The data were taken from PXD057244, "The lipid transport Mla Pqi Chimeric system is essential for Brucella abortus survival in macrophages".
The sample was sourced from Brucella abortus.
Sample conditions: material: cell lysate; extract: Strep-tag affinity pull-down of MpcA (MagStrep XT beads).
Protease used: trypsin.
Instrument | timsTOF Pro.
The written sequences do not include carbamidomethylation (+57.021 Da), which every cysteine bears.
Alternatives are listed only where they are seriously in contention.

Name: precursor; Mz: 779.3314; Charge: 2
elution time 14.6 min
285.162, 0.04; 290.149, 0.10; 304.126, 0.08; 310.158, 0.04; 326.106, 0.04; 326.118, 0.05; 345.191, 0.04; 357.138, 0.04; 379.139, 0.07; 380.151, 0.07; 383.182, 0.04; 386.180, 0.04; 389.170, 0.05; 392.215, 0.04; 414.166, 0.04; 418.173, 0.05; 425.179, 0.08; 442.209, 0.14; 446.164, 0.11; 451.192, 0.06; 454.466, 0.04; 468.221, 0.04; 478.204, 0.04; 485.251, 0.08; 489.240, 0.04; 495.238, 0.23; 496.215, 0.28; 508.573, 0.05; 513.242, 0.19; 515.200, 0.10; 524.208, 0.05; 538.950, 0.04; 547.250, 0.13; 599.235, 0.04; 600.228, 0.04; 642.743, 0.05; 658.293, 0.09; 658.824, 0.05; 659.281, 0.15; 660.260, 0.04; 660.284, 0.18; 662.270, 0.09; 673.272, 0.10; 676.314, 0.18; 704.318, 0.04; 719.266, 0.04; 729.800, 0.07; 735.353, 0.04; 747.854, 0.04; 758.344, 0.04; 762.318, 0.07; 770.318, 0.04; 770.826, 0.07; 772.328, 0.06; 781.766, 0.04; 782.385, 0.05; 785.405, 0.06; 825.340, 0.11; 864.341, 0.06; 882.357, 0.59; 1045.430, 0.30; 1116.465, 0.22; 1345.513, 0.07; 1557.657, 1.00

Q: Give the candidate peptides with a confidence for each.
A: VNGGNAYGYDEQDR
Estimated confidence: near certain

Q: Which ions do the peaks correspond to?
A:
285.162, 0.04 ?; 290.149, 0.10 y2; 304.126, 0.08 ?; 310.158, 0.04 b4-18; 326.106, 0.04 ?; 326.118, 0.05 ?; 345.191, 0.04 ?; 357.138, 0.04 ?; 379.139, 0.07 ?; 380.151, 0.07 ?; 383.182, 0.04 ?; 386.180, 0.04 ?; 389.170, 0.05 ?; 392.215, 0.04 ?; 414.166, 0.04 ?; 418.173, 0.05 ?; 425.179, 0.08 b5-17; 442.209, 0.14 b5; 446.164, 0.11 ?; 451.192, 0.06 ?; 454.466, 0.04 ?; 468.221, 0.04 ?; 478.204, 0.04 ?; 485.251, 0.08 a6; 489.240, 0.04 ?; 495.238, 0.23 b6-18; 496.215, 0.28 b6-17; 508.573, 0.05 ?; 513.242, 0.19 b6; 515.200, 0.10 ?; 524.208, 0.05 ?; 538.950, 0.04 ?; 547.250, 0.13 y4; 599.235, 0.04 ?; 600.228, 0.04 ?; 642.743, 0.05 ?; 658.293, 0.09 b7-18; 658.824, 0.05 ?; 659.281, 0.15 b7-17; 660.260, 0.04 ?; 660.284, 0.18 ?; 662.270, 0.09 y5; 673.272, 0.10 ?; 676.314, 0.18 b7; 704.318, 0.04 ?; 719.266, 0.04 ?; 729.800, 0.07 y13^2+; 735.353, 0.04 ?; 747.854, 0.04 ?; 758.344, 0.04 ?; 762.318, 0.07 ?; 770.318, 0.04 prec-18^2+; 770.826, 0.07 prec-17^2+; 772.328, 0.06 ?; 781.766, 0.04 ?; 782.385, 0.05 ?; 785.405, 0.06 ?; 825.340, 0.11 y6; 864.341, 0.06 y7-18; 882.357, 0.59 y7; 1045.430, 0.30 y8; 1116.465, 0.22 y9; 1345.513, 0.07 ?; 1557.657, 1.00 prec

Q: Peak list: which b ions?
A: b5, b6 and b7.

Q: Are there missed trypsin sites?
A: None present.